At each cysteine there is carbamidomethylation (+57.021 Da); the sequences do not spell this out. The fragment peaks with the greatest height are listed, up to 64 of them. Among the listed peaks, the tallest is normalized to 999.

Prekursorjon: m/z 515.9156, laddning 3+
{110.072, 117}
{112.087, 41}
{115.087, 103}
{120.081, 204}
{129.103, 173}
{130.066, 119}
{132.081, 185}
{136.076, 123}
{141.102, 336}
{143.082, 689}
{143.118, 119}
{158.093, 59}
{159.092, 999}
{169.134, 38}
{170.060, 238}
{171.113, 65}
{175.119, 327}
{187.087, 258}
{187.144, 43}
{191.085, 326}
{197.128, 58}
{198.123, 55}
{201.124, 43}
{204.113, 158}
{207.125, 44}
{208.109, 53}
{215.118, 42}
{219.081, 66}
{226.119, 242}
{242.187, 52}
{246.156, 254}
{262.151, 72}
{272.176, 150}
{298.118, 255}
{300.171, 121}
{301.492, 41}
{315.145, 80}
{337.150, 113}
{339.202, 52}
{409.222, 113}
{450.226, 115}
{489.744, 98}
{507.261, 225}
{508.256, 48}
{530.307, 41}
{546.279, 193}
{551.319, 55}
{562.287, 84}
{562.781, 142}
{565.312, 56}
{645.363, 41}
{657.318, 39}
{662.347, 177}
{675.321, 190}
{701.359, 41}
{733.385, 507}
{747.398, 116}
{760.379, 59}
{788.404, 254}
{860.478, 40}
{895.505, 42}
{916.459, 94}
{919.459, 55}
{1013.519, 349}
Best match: SMWQPQIEHFSR, near certain, 99%
Modified residues: none
Mass error: +3.6 ppm
Explained intensity: 46%
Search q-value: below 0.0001
Neutral mass: 1544.725 Da
Stretches of unproven order: S1-M2, W3-Q4
Fragment ions: 175.119 is y1 | 262.151 is y2 | 409.222 is y3 | 546.279 is y4 | 675.321 is y5 | 788.404 is y6 | 916.459 is y7 | 1013.519 is y8 | 507.261 is y8++ | 219.081 is b2 | 158.093 is y1-NH3 | 657.318 is y5-H2O | 450.226 is y7-NH3++ | 562.287 is y9-H2O++ | 562.781 is y9-NH3++ | 191.085 is a2 | 198.123 is int. QP-CO | 226.119 is int. QP | 315.145 is int. WQ | 339.202 is int. PQI | 110.072 is imm(H) | 112.087 is imm(R-NH3) | 120.081 is imm(F) | 159.092 is imm(W)

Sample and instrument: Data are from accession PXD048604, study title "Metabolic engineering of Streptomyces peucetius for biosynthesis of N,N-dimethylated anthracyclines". The material is from Streptomyces peucetius subsp. caesius. The industrial Streptomyces peucetius strain G001 was engineered with aclarubicin and rhodomycin pathway genes and a dnrS deletion to produce N,N-dimethylated anthracyclines. Label-free quantitative proteomics of the engineered strain MAG304, grown in E1 medium and harvested after 2, 3 or 4 days, was used to check whether the P450 DoxA is abundant enough. Proteins were proteolysed with trypsin. The spectra come from Q Exactive HF, and fragmentation was by HCD.